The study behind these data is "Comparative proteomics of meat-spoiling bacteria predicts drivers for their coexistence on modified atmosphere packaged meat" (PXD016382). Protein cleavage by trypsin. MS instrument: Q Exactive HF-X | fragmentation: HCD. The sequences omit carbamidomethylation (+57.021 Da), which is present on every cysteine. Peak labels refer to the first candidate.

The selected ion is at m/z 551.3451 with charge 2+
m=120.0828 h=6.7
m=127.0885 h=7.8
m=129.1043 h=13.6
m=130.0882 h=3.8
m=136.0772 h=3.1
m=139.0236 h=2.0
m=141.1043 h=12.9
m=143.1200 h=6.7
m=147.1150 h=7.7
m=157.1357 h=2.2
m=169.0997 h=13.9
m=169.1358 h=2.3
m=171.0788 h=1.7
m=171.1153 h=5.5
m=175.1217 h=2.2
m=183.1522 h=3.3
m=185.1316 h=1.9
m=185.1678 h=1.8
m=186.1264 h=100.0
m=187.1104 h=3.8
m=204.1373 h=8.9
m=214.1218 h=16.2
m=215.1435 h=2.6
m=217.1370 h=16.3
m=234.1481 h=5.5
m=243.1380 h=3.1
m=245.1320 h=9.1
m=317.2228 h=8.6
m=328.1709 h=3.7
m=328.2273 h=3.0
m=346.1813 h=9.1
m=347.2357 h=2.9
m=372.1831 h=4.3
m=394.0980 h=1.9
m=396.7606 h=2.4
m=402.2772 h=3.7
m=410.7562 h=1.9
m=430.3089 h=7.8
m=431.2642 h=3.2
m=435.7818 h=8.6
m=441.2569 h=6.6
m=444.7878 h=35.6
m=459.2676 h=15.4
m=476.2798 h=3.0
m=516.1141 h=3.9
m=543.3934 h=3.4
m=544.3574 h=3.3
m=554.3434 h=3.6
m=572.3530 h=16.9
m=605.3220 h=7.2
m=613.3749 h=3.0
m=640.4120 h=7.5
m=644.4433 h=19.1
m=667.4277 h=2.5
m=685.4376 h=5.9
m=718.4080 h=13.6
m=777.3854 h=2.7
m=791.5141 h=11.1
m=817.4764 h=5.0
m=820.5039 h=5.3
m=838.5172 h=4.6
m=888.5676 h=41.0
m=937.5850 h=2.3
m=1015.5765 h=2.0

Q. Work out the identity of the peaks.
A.
y1	147.1150
y2	204.1373
y3	317.2228
y4	430.3089
y5	543.3934
y6	644.4433
y7	791.5141
y8	888.5676
y8^2	444.7878
b2	214.1218
y1-H2O	129.1043
y1-NH3	130.0882
y2-NH3	187.1104
y8-H2O^2	435.7818
a2	186.1264
internal-TI	215.1435
internal-PF-CO	217.1370
internal-PF	245.1320
internal-PFT-H2O	328.1709
internal-TII	328.2273
internal-PFT	346.1813
internal-PFTI	459.2676
internal-PFTII	572.3530
internal-PFTIII	685.4376
imm. F	120.0828

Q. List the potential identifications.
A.
#1 NVPFTIIIGK | high
Looks chimeric with: VALKLDPTVLEEISK/3 at m/z 552.33, with b2 171.1153, y2 234.1481, y3 347.2357, y4 476.2798, y5 605.3220, b6 640.4120, y6 718.4080, y7 817.4764, b8 838.5172, b9 937.5850, y9 1015.5765